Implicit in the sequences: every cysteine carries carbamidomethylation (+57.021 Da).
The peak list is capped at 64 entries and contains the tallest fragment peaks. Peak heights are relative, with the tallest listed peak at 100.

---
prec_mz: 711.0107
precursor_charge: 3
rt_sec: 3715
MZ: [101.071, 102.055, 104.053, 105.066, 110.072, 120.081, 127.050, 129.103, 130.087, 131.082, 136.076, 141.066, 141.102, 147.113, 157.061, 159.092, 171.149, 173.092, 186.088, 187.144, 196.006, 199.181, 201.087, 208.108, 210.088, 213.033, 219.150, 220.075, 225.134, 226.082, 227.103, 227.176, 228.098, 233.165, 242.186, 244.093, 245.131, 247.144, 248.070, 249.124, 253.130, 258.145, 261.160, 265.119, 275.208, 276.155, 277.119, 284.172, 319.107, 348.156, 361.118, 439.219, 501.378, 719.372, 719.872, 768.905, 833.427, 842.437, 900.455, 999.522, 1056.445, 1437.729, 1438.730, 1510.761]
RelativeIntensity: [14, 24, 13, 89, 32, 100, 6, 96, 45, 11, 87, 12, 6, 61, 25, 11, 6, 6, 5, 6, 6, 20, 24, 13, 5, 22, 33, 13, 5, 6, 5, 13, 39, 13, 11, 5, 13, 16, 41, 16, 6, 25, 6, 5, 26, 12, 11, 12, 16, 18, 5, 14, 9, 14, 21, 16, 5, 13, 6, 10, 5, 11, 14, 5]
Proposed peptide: SCAEFVSGSQLRIQEYEK [90%]
Modified residues: only the fixed ones | Molecular formula: C91H143N25O32S | Share of listed intensity explained: 53% | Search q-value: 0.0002 | Species: Mus musculus | Observed mass: 2130.010 Da
Marked peaks: imm. Q = 101.07 | imm. E = 102.06 | imm. F = 120.08 | y1-H2O = 129.10 | y1-NH3 = 130.09 | imm. Y = 136.08 | y1 = 147.11 | a2 = 220.08 | b2 = 248.07 | y2-H2O = 258.15 | y2 = 276.16 | b3 = 319.11 | int(AEF) = 348.16 | int(CAE) = 361.12 | y3 = 439.22 | y12++ = 719.37 | y12++ isotope = 719.87 | y13++ = 768.91 | y14-H2O++ = 833.43 | y14++ = 842.44 | y12 = 1437.73 | y12 isotope = 1438.73

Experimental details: Source species: Mus musculus. Epithelial cells were lysed in boiling SDS buffer, digested with LysC by FASP and fractionated by SAX into pH fractions. Mucus samples were prepared by FASP with guanidinium chloride. Analysis was by nanoLC-MS/MS on a Q Exactive. The sample: fraction: SAX fraction pH 3. The fragmentation method was HCD.